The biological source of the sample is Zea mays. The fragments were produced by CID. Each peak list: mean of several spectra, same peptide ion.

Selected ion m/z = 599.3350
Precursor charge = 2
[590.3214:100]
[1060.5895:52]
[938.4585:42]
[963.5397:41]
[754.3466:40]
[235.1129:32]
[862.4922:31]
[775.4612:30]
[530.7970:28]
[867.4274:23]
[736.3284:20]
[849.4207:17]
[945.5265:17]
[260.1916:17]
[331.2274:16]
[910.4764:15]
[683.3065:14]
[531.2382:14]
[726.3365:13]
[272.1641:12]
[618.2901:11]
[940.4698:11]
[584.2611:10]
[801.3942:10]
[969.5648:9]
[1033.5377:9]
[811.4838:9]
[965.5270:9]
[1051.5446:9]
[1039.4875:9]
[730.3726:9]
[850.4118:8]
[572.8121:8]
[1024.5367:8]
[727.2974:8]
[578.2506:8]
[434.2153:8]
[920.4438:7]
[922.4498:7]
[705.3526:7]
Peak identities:
* 235.1129 = b(2)
* 260.1916 = y(2)
* 331.2274 = y(3)
* 434.2153 = b(8)²⁺
* 530.7970 = y(10)²⁺
* 590.3214 = precursor-H2O²⁺
* 683.3065 = b(6)
* 736.3284 = b(7)-H2O
* 754.3466 = b(7)
* 775.4612 = y(7)
* 849.4207 = b(8)-H2O
* 850.4118 = b(8)-H2O isotope
* 862.4922 = y(8)
* 867.4274 = b(8)
* 910.4764 = a(9)
* 920.4438 = b(9)-H2O
* 938.4585 = b(9)
* 945.5265 = y(9)-H2O
* 963.5397 = y(9)
* 1033.5377 = b(10)-H2O
* 1051.5446 = b(10)
* 1060.5895 = y(10)
Assignment: HPTSPYALALK (99%)
Modifications: none
Formula: C56H88N14O15
Cleavages seen: 9 of 10